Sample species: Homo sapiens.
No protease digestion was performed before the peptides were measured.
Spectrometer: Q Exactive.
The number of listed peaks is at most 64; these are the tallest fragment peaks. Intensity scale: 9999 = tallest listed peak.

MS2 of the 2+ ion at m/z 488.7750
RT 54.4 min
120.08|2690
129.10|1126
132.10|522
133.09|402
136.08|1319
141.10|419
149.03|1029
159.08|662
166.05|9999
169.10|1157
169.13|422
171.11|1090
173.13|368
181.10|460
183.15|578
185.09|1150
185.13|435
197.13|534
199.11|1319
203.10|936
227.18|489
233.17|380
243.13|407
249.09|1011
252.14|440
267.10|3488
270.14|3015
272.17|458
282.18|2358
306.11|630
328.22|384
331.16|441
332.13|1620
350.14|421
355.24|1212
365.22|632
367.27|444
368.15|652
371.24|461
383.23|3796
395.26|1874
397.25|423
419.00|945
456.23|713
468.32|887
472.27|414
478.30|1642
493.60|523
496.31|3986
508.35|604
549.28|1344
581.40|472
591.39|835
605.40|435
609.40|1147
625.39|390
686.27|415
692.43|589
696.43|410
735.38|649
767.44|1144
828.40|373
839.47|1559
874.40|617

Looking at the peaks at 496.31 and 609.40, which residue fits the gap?
The gap amounts to 113.09; the matching residue is leucine or isoleucine (L/I) at residue mass 113.08.

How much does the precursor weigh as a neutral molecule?
975.535 Da, the result of (m/z minus 1.00728) times 2.

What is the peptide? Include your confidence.
TPAIIITTM(ox)
Conf.: 99%
Next best: none

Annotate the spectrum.
| m/z | ion |
|---|---|
| 166.05 | y1+ |
| 267.10 | y2+ |
| 368.15 | y3+ |
| 199.11 | b2+ |
| 270.14 | b3+ |
| 383.23 | b4+ |
| 496.31 | b5+ |
| 609.40 | b6+ |
| 203.10 | y2-CH4SO+ |
| 249.09 | y2-H2O+ |
| 350.14 | y3-H2O+ |
| 181.10 | b2-H2O+ |
| 252.14 | b3-H2O+ |
| 365.22 | b4-H2O+ |
| 478.30 | b5-H2O+ |
| 591.39 | b6-H2O+ |
| 692.43 | b7-H2O+ |
| 171.11 | a2+ |
| 355.24 | a4+ |
| 468.32 | a5+ |
| 581.40 | a6+ |
| 141.10 | int(PA-CO) |
| 169.10 | int(PA) |
| 185.13 | int(AI) |
| 227.18 | int(II) |
| 282.18 | int(PAI) |
| 328.22 | int(IIT) |
| 395.26 | int(PAII) |
| 508.35 | int(PAIII) |

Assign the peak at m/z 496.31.
The annotation at m/z 496.31 is b5+, which stands for the first 5 residues (TPAII), charge 1+.

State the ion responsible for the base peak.
m/z 166.05 corresponds to y1+, i.e. the last residue (M), charge 1+.